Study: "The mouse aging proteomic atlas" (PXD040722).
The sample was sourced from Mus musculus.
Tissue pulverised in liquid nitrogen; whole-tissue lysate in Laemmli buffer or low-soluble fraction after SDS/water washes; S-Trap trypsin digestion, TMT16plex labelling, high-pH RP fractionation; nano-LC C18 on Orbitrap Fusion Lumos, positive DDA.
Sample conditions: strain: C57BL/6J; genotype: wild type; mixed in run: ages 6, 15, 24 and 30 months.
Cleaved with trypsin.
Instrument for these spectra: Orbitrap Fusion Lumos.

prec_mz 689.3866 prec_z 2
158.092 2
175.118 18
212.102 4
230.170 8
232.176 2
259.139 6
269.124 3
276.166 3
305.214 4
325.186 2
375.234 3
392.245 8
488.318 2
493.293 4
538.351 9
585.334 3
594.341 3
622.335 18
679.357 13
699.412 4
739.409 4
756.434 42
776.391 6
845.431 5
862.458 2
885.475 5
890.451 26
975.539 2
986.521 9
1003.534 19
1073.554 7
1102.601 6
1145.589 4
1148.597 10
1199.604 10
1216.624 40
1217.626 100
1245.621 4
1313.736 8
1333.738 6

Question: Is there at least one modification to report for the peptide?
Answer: Yes, list a TMTpro tag on the N-terminus.

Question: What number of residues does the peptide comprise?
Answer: 10 residues in total.

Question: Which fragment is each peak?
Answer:
- y1, 175.12
- y2, 276.17
- y3, 375.23
- y4, 488.32
- y6, 699.41
- y7, 756.43
- y8, 885.48
- y9, 986.52
- b1, 392.25
- b2, 493.29
- b3, 622.34
- b4, 679.36
- b6, 890.45
- b7, 1003.53
- b8, 1102.60
- y1-NH3, 158.09
- y2-NH3, 259.14
- y5-NH3, 585.33
- y7-NH3, 739.41
- a3, 594.34
- a6, 862.46
- a7, 975.54
- int. PN, 212.10
- int. GPN, 269.12
- int. PNL, 325.19
- intact tag, 305.21

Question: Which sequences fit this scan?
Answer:
* [TMTpro]-STEGPNLVTR (99%)

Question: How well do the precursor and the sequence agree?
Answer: Theoretical m/z = 689.3865, thus error = +0.2 ppm.

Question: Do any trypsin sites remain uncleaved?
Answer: Missed cleavages: none.